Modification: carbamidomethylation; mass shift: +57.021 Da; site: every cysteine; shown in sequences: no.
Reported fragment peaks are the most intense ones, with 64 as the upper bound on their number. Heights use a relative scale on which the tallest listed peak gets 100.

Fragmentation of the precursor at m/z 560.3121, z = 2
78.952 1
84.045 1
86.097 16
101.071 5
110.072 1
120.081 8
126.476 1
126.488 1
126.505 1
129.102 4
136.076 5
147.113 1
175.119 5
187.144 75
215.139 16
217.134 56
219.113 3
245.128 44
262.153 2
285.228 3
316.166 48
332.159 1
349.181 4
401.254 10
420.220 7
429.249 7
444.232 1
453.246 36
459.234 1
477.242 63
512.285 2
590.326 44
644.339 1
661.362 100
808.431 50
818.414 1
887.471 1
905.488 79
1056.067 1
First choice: TLPFAIGASSR - secure, 99%
Modified residues: none
Elemental formula: C50H82N14O15
Theoretical neutral mass: 1118.6084 Da
Bond coverage: 9 of 10
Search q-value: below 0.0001
Protein's organism: Sordaria macrospora
Precursor neutral mass: 1118.610 Da
Residues the ladder does not order: T1-L2
Assigned peaks:
L/I immonium 86.097
F immonium 120.081
y1+ 175.119
a2+ 187.144
b2+ 215.139
internal PF-CO 217.134
internal FA 219.113
internal PF 245.128
y2+ 262.153
internal PFA 316.166
y3-NH3+ 332.159
y3+ 349.181
y4+ 420.220
internal LPFA 429.249
y9++ 453.246
y5-H2O+ 459.234
y5+ 477.242
b5-H2O+ 512.285
y6+ 590.326
y7-NH3+ 644.339
y7+ 661.362
y8+ 808.431
y9-H2O+ 887.471
y9+ 905.488

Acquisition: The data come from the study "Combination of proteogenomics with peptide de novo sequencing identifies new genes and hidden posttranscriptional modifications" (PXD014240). Organism of origin: Sordaria macrospora. Sample conditions: strain: R19027 (wild type); genotype: wild type; genome: PRJNA391581; material: mycelium; time: 7 days; medium: BMM liquid medium; method: trypsin digestion, pH 8. enzyme=trypsin.